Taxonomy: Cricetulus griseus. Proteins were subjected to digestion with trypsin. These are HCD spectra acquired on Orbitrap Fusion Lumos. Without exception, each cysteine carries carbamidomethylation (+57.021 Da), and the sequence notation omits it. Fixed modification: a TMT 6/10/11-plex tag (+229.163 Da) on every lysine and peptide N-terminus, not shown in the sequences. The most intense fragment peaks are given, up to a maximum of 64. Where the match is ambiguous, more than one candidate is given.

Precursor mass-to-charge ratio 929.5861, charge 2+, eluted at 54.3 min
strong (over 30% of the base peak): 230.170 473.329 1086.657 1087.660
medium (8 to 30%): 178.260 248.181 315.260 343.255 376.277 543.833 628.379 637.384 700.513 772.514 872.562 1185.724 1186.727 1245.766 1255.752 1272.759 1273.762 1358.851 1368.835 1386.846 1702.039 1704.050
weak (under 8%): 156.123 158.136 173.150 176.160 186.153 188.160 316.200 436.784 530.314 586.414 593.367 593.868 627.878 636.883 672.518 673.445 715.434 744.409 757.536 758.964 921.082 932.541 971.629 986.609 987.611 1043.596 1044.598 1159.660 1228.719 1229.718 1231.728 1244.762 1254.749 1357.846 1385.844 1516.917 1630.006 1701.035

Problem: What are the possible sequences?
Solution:
1) IKGDVDVSLPK	99%

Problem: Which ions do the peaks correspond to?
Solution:
| m/z | ion |
|---|---|
| 230.170 | intact tag |
| 315.260 | a1 |
| 343.255 | b1 |
| 376.277 | y1 |
| 473.329 | y2 |
| 530.314 | internal KGD |
| 543.833 | b6++ |
| 586.414 | y3 |
| 593.367 | b7++ |
| 627.878 | b8-H2O++ |
| 636.883 | b8++ |
| 672.518 | a2 |
| 673.445 | y4 |
| 700.513 | b2 |
| 757.536 | b3 |
| 772.514 | y5 |
| 872.562 | b4 |
| 971.629 | b5 |
| 986.609 | y7 |
| 987.611 | y7 iso1 |
| 1086.657 | b6 |
| 1087.660 | b6 iso1 |
| 1185.724 | b7 |
| 1244.762 | a8 |
| 1254.749 | b8-H2O |
| 1272.759 | b8 |
| 1273.762 | b8 iso1 |
| 1357.846 | a9 |
| 1385.844 | b9 |